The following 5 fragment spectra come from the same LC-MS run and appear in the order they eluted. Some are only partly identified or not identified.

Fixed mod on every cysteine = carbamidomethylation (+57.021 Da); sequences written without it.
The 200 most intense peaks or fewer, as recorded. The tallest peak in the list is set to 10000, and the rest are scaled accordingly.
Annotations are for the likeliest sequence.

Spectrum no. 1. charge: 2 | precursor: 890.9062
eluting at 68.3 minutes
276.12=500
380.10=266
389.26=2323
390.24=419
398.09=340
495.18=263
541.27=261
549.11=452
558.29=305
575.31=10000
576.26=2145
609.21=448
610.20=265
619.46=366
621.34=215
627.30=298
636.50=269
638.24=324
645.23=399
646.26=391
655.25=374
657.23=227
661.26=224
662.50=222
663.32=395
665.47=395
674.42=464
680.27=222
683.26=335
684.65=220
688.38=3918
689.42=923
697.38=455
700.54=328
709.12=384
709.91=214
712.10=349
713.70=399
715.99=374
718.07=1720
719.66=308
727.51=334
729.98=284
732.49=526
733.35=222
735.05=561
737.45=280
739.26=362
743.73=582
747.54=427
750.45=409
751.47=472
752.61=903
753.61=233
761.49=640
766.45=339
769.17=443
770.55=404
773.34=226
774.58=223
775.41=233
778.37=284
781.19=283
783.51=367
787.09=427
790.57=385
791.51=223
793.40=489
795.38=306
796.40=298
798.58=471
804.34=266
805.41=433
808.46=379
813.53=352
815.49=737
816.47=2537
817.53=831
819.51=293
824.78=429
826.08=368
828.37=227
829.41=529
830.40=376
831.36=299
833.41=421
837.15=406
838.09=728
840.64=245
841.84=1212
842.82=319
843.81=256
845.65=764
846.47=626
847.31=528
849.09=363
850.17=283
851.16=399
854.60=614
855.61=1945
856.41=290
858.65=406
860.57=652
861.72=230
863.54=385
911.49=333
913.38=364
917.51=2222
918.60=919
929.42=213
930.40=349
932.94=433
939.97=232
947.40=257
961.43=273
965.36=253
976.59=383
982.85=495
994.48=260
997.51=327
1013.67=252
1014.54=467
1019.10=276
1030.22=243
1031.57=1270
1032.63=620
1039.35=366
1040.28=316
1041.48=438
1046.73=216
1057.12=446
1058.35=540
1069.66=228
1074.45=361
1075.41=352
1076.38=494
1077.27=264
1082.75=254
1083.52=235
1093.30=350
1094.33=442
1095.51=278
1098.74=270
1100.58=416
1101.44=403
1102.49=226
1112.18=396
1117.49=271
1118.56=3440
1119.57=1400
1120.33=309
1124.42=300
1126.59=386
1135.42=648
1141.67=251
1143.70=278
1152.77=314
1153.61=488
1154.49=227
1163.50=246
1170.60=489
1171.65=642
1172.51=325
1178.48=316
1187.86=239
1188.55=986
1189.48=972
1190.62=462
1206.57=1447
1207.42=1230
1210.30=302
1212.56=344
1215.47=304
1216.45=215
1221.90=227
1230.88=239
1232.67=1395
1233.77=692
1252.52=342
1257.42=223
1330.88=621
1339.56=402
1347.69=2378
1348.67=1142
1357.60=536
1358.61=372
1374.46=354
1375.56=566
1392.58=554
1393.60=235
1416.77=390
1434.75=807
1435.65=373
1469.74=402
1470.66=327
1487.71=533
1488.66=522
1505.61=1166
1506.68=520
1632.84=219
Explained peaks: 276.12 (y(2)), 389.26 (y(3)), 390.24 (y(3) M+1), 549.11 (b(6)), 575.31 (y(4)), 576.26 (y(4) M+1), 645.23 (b(7)-18), 663.32 (b(7)), 688.38 (y(5)), 689.42 (y(5) M+1), 718.07 (y(12)^2), 752.61 (y(13)-18^2), 816.47 (y(6)), 817.53 (y(6) M+1), 917.51 (y(7)), 918.60 (y(7) M+1), 965.36 (b(10)), 1014.54 (y(8)-17), 1031.57 (y(8)), 1032.63 (y(8) M+1), 1076.38 (b(11)-17), 1077.27 (b(11)-17 M+1), 1100.58 (y(9)-18), 1118.56 (y(9)), 1119.57 (y(9) M+1), 1188.55 (b(12)-18), 1206.57 (b(12)), 1207.42 (b(12) M+1), 1232.67 (y(10)), 1233.77 (y(10) M+1), 1347.69 (y(11)), 1348.67 (y(11) M+1), 1375.56 (b(13)-17), 1392.58 (b(13)), 1393.60 (b(13) M+1), 1434.75 (y(12)), 1435.65 (y(12) M+1), 1505.61 (b(14)), 1506.68 (b(14) M+1)
What it could be:
* N(deam)GSSSN(deam)NSNTQIWITR [strong]
* N(deam)GSSSNN(deam)SNTQIWITR [very weak]
Localization is not certain.
Error: -2.5 ppm
Intensity explained: 46%
Species: Mesomycoplasma hyopneumoniae
Precursor neutral mass: 1779.798 Da

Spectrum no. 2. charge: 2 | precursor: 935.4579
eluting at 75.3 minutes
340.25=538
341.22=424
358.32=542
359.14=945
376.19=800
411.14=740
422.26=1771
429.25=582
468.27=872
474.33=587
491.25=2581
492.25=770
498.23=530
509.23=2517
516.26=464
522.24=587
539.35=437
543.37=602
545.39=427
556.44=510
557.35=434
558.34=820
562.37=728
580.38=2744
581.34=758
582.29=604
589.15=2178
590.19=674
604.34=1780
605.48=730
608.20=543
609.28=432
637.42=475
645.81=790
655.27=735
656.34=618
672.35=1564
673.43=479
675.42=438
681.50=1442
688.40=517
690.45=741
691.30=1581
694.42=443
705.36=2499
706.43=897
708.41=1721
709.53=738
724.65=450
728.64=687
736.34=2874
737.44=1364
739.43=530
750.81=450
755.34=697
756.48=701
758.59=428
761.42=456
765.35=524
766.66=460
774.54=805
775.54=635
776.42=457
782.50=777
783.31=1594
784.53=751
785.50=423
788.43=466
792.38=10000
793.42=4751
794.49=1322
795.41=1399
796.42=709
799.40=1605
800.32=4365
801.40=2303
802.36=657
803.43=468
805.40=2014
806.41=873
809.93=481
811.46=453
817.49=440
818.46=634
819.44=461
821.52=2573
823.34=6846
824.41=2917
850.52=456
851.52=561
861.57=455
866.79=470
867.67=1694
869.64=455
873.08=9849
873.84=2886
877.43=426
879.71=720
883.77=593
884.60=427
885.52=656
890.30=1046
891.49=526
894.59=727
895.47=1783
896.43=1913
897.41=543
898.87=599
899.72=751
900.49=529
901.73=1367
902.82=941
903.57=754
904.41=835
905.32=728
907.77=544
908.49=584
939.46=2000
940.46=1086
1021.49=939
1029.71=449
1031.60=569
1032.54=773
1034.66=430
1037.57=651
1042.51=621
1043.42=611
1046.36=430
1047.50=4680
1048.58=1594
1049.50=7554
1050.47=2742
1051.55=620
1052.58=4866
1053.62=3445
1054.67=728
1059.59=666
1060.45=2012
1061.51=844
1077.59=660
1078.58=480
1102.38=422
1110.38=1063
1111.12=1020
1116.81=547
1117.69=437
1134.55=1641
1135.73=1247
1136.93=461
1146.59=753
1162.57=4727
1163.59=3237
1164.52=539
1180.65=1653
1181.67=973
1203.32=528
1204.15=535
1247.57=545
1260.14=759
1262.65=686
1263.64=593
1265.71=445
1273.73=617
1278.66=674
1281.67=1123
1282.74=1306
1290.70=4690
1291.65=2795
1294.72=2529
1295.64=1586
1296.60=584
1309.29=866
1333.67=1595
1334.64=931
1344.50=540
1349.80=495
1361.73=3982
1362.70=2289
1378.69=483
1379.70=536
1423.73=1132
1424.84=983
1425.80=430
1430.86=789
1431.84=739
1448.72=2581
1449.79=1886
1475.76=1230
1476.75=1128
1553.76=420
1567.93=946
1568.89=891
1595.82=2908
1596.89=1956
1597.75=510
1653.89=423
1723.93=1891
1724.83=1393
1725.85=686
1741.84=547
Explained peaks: 359.14 (y(3)-17), 376.19 (y(3)), 429.25 (b(4)-17), 491.25 (y(4)), 492.25 (y(4) M+1), 558.34 (b(5)-17), 604.34 (y(5)), 605.48 (y(5) M+1), 672.35 (b(6)-17), 673.43 (b(6)-17 M+1), 688.40 (y(6)-17), 705.36 (y(6)), 706.43 (y(6) M+1), 792.38 (y(7)), 793.42 (y(7) M+1), 799.40 (b(7)-18), 800.32 (b(7)-17), 801.40 (b(7)-17 M+1), 817.49 (b(7)), 939.46 (y(8)), 940.46 (y(8) M+1), 1052.58 (y(9)), 1053.62 (y(9) M+1), 1060.45 (b(9)-17), 1061.51 (b(9)-17 M+1), 1077.59 (b(9)), 1078.58 (b(9) M+1), 1146.59 (b(10)-18), 1180.65 (y(10)), 1181.67 (y(10) M+1), 1247.57 (b(11)-18), 1265.71 (b(11)), 1294.72 (y(11)), 1295.64 (y(11) M+1), 1361.73 (b(12)-17), 1362.70 (b(12)-17 M+1), 1378.69 (b(12)), 1423.73 (y(12)), 1424.84 (y(12) M+1), 1475.76 (b(13)-18), 1476.75 (b(13)-18 M+1), 1653.89 (y(14))
What it could be:
* QSTEENQIFSTLDQTK isolated at M+1 [moderate]
* QSTEEN(deam)QIFSTLDQTK [very weak]
Deamidation and a 13C precursor both add about 1 Da.
Species: Mesomycoplasma hyopneumoniae
Precursor neutral mass: 1868.901 Da (M+1 peak)

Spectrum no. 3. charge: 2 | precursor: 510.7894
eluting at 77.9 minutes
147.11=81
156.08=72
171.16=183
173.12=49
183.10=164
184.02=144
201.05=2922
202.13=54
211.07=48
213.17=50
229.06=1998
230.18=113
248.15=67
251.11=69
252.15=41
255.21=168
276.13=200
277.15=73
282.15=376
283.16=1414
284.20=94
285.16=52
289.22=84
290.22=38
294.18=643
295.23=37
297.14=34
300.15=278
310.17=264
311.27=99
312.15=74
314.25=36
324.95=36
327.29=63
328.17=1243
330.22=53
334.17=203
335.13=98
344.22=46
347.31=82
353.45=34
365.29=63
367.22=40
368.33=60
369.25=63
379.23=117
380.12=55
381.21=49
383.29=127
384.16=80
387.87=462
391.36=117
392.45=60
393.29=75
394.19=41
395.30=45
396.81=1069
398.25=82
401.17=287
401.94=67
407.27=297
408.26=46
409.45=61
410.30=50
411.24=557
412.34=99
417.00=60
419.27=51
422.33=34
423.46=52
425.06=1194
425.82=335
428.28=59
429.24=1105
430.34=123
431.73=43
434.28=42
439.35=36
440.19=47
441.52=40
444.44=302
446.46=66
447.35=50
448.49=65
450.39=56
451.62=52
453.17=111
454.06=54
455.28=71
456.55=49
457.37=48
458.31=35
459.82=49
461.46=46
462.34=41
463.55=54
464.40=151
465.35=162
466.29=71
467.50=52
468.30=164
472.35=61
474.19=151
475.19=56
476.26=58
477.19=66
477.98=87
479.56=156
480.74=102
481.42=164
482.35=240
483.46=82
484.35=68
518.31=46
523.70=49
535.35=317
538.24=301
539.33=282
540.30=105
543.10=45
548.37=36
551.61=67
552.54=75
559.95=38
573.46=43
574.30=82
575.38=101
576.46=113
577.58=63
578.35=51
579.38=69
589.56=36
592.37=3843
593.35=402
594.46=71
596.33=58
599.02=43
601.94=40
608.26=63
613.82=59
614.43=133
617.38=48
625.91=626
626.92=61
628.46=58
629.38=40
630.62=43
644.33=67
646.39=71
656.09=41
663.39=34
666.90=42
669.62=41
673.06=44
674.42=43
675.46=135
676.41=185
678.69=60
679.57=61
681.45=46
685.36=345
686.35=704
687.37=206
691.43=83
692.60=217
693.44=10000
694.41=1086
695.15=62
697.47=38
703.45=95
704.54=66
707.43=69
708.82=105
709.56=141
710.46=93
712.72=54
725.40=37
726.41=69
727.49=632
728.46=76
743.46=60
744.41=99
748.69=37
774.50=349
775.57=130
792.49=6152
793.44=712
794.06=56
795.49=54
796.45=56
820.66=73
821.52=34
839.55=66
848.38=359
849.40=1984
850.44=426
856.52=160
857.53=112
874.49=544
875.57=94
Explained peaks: 201.05 (a(2)), 229.06 (b(2)), 276.13 (y(2)-18), 294.18 (y(2)), 300.15 (a(3)), 310.17 (b(3)-18), 328.17 (b(3)), 396.81 (y(7)^2), 407.27 (y(3)), 408.26 (y(3) M+1), 411.24 (b(4)-18), 412.34 (b(4)-18 M+1), 429.24 (b(4)), 430.34 (b(4) M+1), 535.35 (y(4)), 592.37 (y(5)), 593.35 (y(5) M+1), 693.44 (y(6)), 694.41 (y(6) M+1), 727.49 (b(7)), 728.46 (b(7) M+1), 774.50 (y(7)-18), 775.57 (y(7)-18 M+1), 792.49 (y(7)), 793.44 (y(7) M+1), 874.49 (b(8)), 875.57 (b(8) M+1)
What it could be:
* N(deam)LVTGQIFK [very strong]
Error: -0.9 ppm
Intensity explained: 62%
Species: Mesomycoplasma hyopneumoniae
Precursor neutral mass: 1019.564 Da

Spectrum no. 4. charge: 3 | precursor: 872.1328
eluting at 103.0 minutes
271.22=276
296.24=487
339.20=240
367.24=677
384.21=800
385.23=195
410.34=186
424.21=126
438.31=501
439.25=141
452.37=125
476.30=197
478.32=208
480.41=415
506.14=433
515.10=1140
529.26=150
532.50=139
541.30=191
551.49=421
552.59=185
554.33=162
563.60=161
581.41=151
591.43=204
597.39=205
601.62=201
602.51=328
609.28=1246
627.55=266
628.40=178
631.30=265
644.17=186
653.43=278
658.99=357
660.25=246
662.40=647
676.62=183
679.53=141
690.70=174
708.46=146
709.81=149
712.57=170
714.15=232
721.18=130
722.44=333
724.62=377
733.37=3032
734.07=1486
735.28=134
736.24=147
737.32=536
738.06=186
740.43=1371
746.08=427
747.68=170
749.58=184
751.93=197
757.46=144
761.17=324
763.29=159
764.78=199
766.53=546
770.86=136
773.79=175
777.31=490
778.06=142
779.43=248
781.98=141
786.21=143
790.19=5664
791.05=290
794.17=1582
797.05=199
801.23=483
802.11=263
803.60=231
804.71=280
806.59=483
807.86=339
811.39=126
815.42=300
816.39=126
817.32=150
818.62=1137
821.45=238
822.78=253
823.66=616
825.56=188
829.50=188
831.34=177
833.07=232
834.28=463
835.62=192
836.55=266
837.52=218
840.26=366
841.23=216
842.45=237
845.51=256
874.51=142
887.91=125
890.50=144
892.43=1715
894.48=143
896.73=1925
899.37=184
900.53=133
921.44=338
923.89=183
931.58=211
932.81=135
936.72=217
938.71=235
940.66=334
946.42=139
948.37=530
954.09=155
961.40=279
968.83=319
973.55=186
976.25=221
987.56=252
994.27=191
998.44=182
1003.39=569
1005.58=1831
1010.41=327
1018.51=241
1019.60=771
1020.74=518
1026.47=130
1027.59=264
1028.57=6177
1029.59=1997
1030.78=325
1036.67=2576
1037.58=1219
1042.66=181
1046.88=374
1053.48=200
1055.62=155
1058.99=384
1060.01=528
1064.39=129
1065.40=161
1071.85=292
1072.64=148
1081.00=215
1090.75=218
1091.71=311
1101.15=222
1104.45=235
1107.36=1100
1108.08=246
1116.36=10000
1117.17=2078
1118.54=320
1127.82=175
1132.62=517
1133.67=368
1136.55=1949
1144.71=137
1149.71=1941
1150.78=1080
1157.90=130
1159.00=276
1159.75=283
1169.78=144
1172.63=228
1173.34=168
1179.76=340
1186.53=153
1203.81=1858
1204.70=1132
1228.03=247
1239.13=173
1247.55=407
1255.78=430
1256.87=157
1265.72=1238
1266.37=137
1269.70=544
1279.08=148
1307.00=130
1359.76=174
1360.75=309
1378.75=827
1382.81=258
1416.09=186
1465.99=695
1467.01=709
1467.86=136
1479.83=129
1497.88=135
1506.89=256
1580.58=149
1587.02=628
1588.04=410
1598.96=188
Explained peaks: 271.22 (b(3)), 384.21 (b(4)), 515.10 (y(10)^2), 660.25 (y(6)), 733.37 (y(14)^2), 790.19 (y(15)^2), 794.17 (b(15)^2), 818.62 (y(8)), 823.66 (b(8)), 896.73 (y(17)^2), 931.58 (y(9)), 1028.57 (y(10)), 1029.59 (y(10) M+1), 1036.67 (b(10)), 1037.58 (b(10) M+1), 1116.36 (y(21)^2), 1149.71 (b(11)), 1150.78 (b(11) M+1), 1255.78 (y(12)), 1256.87 (y(12) M+1), 1465.99 (y(14)), 1467.01 (y(14) M+1), 1587.02 (b(15)), 1588.04 (b(15) M+1)
What it could be:
* GNVIPENVNVLPINIPIGTQFSHAA [strong]
Error: -5.7 ppm
Intensity explained: 43%
Species: Mesomycoplasma hyopneumoniae
Precursor neutral mass: 2613.377 Da
Specificity: one end was not made by the enzyme

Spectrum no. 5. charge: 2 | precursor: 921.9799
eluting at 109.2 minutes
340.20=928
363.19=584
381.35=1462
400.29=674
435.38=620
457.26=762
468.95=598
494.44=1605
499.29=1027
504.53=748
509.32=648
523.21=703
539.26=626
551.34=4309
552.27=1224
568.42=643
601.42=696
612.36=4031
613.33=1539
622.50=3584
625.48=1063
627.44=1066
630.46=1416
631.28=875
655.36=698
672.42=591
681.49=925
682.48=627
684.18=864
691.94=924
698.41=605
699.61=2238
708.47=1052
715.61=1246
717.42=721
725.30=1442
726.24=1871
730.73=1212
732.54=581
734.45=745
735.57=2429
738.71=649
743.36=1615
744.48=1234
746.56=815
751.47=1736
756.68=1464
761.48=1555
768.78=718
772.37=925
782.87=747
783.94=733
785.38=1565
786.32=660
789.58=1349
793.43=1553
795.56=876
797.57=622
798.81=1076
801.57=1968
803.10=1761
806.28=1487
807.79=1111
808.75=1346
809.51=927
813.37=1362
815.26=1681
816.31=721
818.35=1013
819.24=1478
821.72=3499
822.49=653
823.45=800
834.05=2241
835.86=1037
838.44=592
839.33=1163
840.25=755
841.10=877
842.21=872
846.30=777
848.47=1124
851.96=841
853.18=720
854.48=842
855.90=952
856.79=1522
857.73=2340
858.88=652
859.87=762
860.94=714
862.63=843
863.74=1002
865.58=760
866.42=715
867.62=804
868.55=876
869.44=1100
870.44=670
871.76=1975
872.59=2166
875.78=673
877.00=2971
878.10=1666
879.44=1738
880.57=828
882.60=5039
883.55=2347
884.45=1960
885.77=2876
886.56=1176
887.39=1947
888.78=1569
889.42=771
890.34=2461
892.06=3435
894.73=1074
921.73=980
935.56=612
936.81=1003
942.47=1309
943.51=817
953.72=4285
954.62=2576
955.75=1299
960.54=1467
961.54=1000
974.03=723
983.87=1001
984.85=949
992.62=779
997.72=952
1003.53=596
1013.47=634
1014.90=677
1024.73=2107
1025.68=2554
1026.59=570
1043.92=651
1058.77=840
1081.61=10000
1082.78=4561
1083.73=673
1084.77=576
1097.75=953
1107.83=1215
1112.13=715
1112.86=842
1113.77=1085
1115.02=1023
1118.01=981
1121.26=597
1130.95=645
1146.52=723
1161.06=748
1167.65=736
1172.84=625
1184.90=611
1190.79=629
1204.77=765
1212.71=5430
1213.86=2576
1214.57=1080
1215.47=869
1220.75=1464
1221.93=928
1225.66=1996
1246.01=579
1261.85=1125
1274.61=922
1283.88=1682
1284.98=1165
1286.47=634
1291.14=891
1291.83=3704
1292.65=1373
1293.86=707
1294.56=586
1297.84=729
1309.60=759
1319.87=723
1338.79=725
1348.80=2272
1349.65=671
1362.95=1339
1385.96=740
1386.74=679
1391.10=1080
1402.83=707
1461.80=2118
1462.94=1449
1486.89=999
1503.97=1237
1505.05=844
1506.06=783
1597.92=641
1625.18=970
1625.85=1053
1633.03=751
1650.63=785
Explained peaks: 340.20 (b(3)-17), 381.35 (y(3)), 494.44 (y(4)), 551.34 (y(5)), 552.27 (y(5) M+1), 612.36 (b(6)-18), 622.50 (y(6)), 630.46 (b(6)), 735.57 (y(7)), 761.48 (b(7)), 865.58 (y(8)-17), 882.60 (y(8)), 883.55 (y(8) M+1), 889.42 (b(9)), 953.72 (y(9)), 954.62 (y(9) M+1), 960.54 (b(10)), 961.54 (b(10) M+1), 1024.73 (y(10)), 1081.61 (y(11)), 1082.78 (y(11) M+1), 1212.71 (y(12)), 1213.86 (y(12) M+1), 1220.75 (b(12)), 1221.93 (b(12) M+1), 1283.88 (y(13)), 1284.98 (y(13) M+1), 1291.83 (b(13)), 1292.65 (b(13) M+1), 1348.80 (b(14)), 1349.65 (b(14) M+1), 1461.80 (b(15)), 1462.94 (b(15) M+1), 1597.92 (y(16)-17)
What it could be:
* NIETTAMGAAFLAGLYAK isolated at M+1 [very strong]
Intensity explained: 32%
Species: Mesomycoplasma hyopneumoniae
Precursor neutral mass: 1841.945 Da (M+1 peak)

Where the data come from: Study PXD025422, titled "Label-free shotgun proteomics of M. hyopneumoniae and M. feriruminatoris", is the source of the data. Species listed for the study: Mesomycoplasma hyopneumoniae 232 and Mycoplasma feriruminatoris. Protease for the digest: trypsin. MS instrument: LTQ Orbitrap Velos | fragmentation: CID. Fragment tolerance: 0.5 m/z.